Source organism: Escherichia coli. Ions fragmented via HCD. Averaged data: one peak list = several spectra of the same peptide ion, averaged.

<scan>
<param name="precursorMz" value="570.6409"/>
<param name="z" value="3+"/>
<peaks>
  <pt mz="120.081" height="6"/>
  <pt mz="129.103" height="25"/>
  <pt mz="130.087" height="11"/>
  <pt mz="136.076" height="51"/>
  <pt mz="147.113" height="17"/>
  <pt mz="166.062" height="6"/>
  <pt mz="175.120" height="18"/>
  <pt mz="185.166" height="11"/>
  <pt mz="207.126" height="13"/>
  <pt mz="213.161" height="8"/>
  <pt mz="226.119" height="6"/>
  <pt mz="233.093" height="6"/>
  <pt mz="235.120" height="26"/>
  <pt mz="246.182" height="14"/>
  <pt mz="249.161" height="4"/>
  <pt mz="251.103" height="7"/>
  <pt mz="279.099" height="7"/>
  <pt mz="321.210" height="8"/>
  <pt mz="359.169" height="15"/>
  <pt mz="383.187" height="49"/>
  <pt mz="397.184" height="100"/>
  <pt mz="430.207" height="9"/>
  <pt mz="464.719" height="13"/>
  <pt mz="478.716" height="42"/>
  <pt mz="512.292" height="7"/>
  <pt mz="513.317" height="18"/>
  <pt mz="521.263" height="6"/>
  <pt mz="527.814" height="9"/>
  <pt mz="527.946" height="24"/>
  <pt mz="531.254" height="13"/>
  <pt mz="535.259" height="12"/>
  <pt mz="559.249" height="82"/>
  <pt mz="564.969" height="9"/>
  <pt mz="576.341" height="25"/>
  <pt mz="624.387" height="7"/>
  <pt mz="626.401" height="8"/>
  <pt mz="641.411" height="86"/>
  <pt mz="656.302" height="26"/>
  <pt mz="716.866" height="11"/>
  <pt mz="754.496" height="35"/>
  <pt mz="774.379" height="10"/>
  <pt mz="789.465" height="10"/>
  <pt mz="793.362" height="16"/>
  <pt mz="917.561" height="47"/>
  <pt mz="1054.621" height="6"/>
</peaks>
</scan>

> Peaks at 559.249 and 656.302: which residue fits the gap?
Peak-to-peak difference 97.053; matches proline (P), residue mass 97.053.

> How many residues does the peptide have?
14 residues in total.

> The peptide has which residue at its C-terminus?
Residue: lysine (K).

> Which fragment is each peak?
129.10: y1-18
130.09: y1-17
136.08: Imm-Y
147.11: y1
207.13: internal PH-28
226.12: internal PQ
235.12: internal PH
321.21: y5^2
359.17: b3
397.18: b7^2
430.21: b4
478.72: b8^2
527.81: y8^2
531.25: a5
535.26: b9^2
559.25: b5
564.97: p-17^3
576.34: y9^2
624.39: y5-17
641.41: y5
656.30: b6
754.50: y6
793.36: b7
917.56: y7
1054.62: y8

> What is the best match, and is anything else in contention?
RSDAEPHYLPQLRK [99%]

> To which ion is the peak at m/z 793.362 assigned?
It is b7 at m/z 793.362: the first 7 residues (RSDAEPH), charge 1+.

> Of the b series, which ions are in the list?
b3, b4, b5, b6, b7, b8 and b9.